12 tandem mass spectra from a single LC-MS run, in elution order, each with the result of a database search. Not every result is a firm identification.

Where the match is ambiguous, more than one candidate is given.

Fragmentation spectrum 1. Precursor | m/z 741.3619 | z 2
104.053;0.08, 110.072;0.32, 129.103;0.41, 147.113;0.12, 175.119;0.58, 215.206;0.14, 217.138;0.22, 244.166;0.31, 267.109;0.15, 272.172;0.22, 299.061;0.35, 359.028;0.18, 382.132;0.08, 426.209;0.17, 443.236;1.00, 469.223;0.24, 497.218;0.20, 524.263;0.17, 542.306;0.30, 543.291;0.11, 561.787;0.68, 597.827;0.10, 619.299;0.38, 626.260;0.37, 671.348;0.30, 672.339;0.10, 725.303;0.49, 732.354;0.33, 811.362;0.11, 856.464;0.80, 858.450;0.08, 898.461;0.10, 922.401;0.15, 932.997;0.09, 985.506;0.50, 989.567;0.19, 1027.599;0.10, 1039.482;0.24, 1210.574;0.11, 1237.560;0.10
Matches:
#1 MLDHEGKEVPGNR (confidence 99%)
What each peak is:
mz,ion
104.053,imm(M)
110.072,imm(H)
175.119,y1
217.138,a2
267.109,int(HE)
426.209,y4-NH3
443.236,y4
469.223,a4
497.218,b4
542.306,y5
561.787,y10 2+
619.299,y11 2+
626.260,b5
671.348,y6
732.354,precursor-H2O 2+
856.464,y8
922.401,b8-H2O
985.506,y9
1039.482,b9

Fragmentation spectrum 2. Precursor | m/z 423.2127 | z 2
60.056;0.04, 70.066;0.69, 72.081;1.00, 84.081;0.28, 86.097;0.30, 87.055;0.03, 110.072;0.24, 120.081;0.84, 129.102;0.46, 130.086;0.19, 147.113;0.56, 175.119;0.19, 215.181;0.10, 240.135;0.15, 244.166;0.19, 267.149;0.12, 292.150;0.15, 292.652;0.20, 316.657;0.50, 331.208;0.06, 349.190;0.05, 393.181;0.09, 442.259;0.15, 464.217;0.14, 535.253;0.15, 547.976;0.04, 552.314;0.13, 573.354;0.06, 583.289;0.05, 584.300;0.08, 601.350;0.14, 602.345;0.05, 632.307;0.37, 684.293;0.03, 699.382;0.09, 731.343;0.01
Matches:
#1 GGVPAAMDK (confidence 99%)
What each peak is:
mz,ion
70.066,imm(P)
72.081,imm(V)
84.081,imm(K-NH3)
87.055,a2
129.102,y1-H2O
130.086,y1-NH3
147.113,y1
240.135,int(PAA)
316.657,y6 2+
393.181,y3
464.217,y4
535.253,y5
632.307,y6

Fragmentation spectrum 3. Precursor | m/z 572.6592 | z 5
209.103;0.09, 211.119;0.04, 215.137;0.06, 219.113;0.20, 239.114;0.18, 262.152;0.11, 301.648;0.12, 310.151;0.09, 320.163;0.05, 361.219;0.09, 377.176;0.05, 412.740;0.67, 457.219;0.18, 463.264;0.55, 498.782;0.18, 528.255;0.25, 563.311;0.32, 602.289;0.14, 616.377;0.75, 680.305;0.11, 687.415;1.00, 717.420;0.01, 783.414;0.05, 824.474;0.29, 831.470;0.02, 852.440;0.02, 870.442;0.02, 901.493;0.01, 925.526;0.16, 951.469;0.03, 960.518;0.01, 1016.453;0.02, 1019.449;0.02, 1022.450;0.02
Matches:
#1 HETYRGNASPGAAAHDSISDYGPQDSR (confidence 60%)
What each peak is:
mz,ion
239.114,a2
262.152,y2
301.648,y5 2+
377.176,y3
602.289,y5
1016.453,b9
1019.449,b20 2+
Probable second peptide in the scan: FATHAAALSVR, charge 2, m/z 572.32; its peaks: b2 219.113, y3 361.219, b4 457.219, b5 528.255, y6 616.377, y7 687.415, b8 783.414, y8 824.474, b9 870.442, y9 925.526

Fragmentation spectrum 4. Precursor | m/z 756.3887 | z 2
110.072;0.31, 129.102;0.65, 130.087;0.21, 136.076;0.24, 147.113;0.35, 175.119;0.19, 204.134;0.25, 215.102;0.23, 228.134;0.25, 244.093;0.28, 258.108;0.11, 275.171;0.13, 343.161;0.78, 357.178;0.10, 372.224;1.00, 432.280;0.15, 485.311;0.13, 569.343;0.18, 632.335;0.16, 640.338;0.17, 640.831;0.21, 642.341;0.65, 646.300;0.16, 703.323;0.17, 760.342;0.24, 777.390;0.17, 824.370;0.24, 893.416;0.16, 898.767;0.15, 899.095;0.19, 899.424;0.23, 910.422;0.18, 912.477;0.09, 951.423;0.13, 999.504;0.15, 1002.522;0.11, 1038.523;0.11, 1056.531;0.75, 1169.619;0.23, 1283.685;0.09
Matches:
#1 VDQLGSDDIHTALK (confidence 99%)
What each peak is:
mz,ion
110.072,imm(H)
129.102,y1-H2O
130.087,y1-NH3
147.113,y1
215.102,b2
343.161,b3
357.178,int(DQL)
432.280,y4
569.343,y5
640.338,y12-H2O 2+
640.831,y12-NH3 2+
912.477,y8
999.504,y9
1038.523,y10-H2O
1056.531,y10
1169.619,y11

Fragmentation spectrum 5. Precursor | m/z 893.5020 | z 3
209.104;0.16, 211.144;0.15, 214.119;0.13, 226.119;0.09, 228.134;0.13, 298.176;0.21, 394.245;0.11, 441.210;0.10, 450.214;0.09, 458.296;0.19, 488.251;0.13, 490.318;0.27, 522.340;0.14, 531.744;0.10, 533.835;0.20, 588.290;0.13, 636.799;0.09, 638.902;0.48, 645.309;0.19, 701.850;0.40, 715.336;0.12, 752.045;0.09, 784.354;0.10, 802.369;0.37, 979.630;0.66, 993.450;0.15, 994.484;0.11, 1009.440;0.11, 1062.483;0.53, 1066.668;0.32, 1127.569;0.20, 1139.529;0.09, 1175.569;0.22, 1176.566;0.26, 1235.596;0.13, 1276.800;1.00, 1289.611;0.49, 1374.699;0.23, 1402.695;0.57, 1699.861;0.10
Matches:
#1 RLDSENSPYLNLPISPPAKKPLTK (confidence 90%)
What each peak is:
mz,ion
211.144,int(LP)
228.134,int(LN)
298.176,int(PIS)
394.245,int(PPAK)
441.210,b8-H2O 2+
450.214,b8 2+
458.296,y4
488.251,int(PYLN)
490.318,y9 2+
522.340,int(PPAKK)
531.744,b9 2+
533.835,y10 2+
588.290,b10 2+
636.799,b11-NH3 2+
638.902,y12 2+
645.309,b11 2+
701.850,b12 2+
715.336,b6
784.354,b7-H2O
802.369,b7
979.630,y9
1062.483,b9
1066.668,y10
1175.569,b10
1176.566,b10 isotope
1276.800,y12
1289.611,b11
1374.699,a12
1402.695,b12
1699.861,b15

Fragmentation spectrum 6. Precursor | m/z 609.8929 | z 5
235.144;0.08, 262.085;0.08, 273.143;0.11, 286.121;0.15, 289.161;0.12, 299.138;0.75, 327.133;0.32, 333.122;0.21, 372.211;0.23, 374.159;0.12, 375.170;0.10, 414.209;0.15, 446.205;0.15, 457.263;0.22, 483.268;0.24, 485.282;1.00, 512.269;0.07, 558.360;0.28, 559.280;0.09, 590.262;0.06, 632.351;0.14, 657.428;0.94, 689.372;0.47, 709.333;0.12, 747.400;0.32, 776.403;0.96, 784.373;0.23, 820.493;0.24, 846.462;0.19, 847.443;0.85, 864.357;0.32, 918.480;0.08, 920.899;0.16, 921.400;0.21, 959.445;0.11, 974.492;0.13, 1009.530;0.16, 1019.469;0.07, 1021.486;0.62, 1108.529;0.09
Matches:
#1 TQYHMGYFRDSPDELPVYVGTNEAKK (confidence 60%)
What each peak is:
mz,ion
375.170,b3-H2O
483.268,y13 3+
747.400,y7
846.462,y8
864.357,b14 2+
920.899,b15 2+
921.400,b15 2+ isotope
1009.530,y9

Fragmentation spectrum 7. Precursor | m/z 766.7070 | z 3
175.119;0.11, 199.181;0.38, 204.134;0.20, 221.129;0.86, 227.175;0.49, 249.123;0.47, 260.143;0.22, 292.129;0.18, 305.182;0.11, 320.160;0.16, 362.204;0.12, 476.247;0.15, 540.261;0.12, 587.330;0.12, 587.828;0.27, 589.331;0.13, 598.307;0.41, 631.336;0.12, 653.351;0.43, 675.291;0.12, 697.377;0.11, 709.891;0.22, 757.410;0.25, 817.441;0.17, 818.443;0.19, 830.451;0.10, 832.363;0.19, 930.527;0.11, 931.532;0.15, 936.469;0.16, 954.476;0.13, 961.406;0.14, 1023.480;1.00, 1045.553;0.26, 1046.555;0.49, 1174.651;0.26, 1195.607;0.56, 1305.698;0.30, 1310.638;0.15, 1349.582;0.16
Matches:
#1 TFATYGYALDPSLDNHQVSAK (confidence 90%)
What each peak is:
mz,ion
221.129,a2
249.123,b2
292.129,int(GYA)
305.182,y3
320.160,b3
598.307,y11 2+
1195.607,y11
1310.638,y12
Probable second peptide in the scan: ILMKDIDILNSAGK, charge 2, m/z 765.93; its peaks: y2 204.134, b2 227.175, y4 362.204, y5 476.247, y6 589.331, y8 817.441, y9 930.527, y10 1045.553

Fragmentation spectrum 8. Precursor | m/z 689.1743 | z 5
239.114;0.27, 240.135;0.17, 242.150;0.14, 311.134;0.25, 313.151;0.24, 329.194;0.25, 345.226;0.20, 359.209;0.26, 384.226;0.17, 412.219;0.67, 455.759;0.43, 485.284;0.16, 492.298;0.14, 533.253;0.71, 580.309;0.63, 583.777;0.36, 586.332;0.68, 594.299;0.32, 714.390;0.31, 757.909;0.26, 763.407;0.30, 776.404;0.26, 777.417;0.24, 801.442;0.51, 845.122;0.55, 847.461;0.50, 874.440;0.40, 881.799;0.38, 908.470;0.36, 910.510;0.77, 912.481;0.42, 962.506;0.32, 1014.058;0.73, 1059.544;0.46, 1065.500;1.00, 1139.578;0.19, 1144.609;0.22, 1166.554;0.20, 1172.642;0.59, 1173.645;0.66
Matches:
#1 HTLQNINSVQLKELEEEWVKLPTGAPKPSR (confidence 60%)
What each peak is:
mz,ion
239.114,b2
359.209,y3
455.759,y9 2+
594.299,b5
801.442,b14-NH3 2+
910.510,y9
912.481,y16 2+

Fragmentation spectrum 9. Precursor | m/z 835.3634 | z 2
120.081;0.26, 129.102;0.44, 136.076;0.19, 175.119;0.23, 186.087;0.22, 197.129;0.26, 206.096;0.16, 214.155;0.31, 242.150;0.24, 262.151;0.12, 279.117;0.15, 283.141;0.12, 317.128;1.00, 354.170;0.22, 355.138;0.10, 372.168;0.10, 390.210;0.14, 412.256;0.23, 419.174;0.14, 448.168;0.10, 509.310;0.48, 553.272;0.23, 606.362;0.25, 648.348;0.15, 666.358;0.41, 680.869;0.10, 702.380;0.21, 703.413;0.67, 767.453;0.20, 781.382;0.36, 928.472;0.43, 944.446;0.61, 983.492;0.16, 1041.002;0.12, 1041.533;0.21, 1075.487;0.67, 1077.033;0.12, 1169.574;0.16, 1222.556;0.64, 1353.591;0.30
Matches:
#1 MGQMFMYDLYQSR (confidence 99%)
What each peak is:
mz,ion
120.081,imm(F)
136.076,imm(Y)
175.119,y1
186.087,int(GQ)
262.151,y2
279.117,int(MF)
317.128,b3
390.210,y3
448.168,b4
553.272,y4
648.348,y5-H2O
666.358,y5
781.382,y6
944.446,y7
1075.487,y8
1222.556,y9
1353.591,y10

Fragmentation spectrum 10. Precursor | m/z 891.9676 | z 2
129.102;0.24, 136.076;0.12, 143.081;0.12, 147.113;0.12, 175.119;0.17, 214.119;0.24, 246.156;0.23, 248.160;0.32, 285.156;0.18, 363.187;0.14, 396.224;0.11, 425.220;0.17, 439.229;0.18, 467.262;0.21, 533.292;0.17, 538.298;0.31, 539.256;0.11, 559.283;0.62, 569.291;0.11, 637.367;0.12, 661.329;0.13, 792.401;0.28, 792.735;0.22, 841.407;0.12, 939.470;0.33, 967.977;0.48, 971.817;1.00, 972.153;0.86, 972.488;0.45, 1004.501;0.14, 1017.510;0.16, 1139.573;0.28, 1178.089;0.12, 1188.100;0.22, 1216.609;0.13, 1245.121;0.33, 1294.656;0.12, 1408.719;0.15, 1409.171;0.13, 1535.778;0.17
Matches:
#1 LRFEDTLEFVGIDTK (confidence 90%)
What each peak is:
mz,ion
129.102,y1-H2O
147.113,y1
248.160,y2
363.187,y3
533.292,y5
661.329,b5
1004.501,b8
1535.778,b13

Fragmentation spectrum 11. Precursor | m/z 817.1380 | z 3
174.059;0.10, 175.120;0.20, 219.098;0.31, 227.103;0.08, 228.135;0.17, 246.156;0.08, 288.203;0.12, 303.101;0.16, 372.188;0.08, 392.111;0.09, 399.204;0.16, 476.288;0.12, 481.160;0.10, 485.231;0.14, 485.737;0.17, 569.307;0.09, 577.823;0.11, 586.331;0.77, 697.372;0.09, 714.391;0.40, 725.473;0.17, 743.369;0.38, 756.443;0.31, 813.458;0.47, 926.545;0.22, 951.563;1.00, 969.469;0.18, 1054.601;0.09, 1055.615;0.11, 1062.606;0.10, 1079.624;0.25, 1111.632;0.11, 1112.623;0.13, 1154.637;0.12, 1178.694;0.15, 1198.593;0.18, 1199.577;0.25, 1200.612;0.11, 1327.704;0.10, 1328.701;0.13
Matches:
#1 GGIFKPGVPAFTVVQPEGPLAVLR (confidence 90%)
What each peak is:
mz,ion
175.120,y1
228.135,b3
288.203,y2
476.288,y9 2+
569.307,int(PGVPAF)
577.823,b12-H2O 2+
725.473,y7
756.443,b8
951.563,y9
1062.606,y10-NH3
1079.624,y10
1111.632,y21 2+
1154.637,b12-H2O
1178.694,y11

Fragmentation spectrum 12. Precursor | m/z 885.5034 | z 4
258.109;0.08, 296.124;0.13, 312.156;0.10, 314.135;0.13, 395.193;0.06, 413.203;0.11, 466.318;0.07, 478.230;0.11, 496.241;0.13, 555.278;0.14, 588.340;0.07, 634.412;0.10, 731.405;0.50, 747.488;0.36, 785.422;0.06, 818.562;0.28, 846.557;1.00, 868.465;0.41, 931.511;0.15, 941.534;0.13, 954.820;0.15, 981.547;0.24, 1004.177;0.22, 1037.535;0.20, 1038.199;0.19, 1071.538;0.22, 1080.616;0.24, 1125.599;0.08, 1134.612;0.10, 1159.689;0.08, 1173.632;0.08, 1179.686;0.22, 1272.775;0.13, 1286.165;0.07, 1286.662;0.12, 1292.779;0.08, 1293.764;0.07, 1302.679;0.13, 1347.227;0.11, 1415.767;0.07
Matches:
#1 RPIVPALVPESLQEQIQSNFIVVIHPGSTTLR (confidence 90%)
What each peak is:
mz,ion
258.109,int(QE)
296.124,int(PES-H2O)
314.135,int(PES)
413.203,int(VPES)
466.318,b4
555.278,int(PESLQ)
634.412,b6
731.405,y7
747.488,b7
818.562,a8
846.557,b8
868.465,y8
931.511,y25 3+
941.534,y17 2+
981.547,y9
1080.616,y10
1125.599,y20-NH3 2+
1159.689,b11
1179.686,y11
1272.775,b12
1292.779,y12
1347.227,y24 2+

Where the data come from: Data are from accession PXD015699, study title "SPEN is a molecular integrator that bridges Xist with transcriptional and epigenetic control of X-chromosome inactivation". The sample material stems from Mus musculus. The study asks how the Xist-binding protein SPEN mediates gene silencing during X-chromosome loss of activity in mouse embryos and embryonic stem cells. Proteomics after GFP-trap pull-down from nuclear extracts was used to identify protein partners of SPEN's SPOC domain. Conditions of this sample: material: nuclear extract; extract: GFP-trap immunoprecipitate. The digesting enzyme was trypsin. Instrument = Q Exactive HF-X; fragmentation = HCD.